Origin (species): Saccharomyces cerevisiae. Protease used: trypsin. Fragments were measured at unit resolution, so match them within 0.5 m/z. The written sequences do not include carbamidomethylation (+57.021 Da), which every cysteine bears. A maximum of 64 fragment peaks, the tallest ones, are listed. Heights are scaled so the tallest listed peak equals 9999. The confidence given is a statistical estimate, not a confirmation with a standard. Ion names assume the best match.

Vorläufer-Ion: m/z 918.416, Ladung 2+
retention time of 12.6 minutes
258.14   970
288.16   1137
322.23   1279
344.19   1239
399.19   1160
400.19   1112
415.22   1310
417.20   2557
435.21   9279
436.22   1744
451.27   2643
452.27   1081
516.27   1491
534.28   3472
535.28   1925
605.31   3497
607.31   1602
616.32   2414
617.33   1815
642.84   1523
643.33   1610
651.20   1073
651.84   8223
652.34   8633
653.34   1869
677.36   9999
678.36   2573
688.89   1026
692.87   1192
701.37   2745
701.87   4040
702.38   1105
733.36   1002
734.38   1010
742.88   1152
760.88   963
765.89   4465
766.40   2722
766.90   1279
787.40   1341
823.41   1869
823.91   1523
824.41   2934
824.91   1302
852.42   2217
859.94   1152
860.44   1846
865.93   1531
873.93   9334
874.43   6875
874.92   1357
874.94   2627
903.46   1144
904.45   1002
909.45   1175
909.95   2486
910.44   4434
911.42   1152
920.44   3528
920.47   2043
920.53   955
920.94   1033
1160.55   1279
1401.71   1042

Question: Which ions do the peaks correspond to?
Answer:
| m/z | ion |
|---|---|
| 288.16 | y(3)-H2O |
| 322.23 | b(3) |
| 417.20 | y(4)-H2O |
| 435.21 | y(4) |
| 436.22 | y(4) iso1 |
| 451.27 | b(4) |
| 452.27 | b(4) iso1 |
| 516.27 | y(5)-H2O |
| 534.28 | y(5) |
| 605.31 | y(6) |
| 616.32 | b(11) 2+ |
| 651.84 | b(12) 2+ |
| 677.36 | b(6) |
| 678.36 | b(6) iso1 |
| 701.37 | b(13) 2+ |
| 733.36 | y(7) |
| 765.89 | b(14) 2+ |
| 823.41 | b(15) 2+ |
| 873.93 | b(16) 2+ or y(16)-H2O 2+ |
| 903.46 | b(8) |
| 909.45 | parent-H2O 2+ |
| 1401.71 | b(13) |

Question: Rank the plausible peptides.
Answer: AIHEPEPEAEQAVEDTA
How sure: 0.99
Also possible: none found

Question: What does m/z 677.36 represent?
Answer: The ion b(6) accounts for m/z 677.36: the first 6 residues (AIHEPE), charge 1+.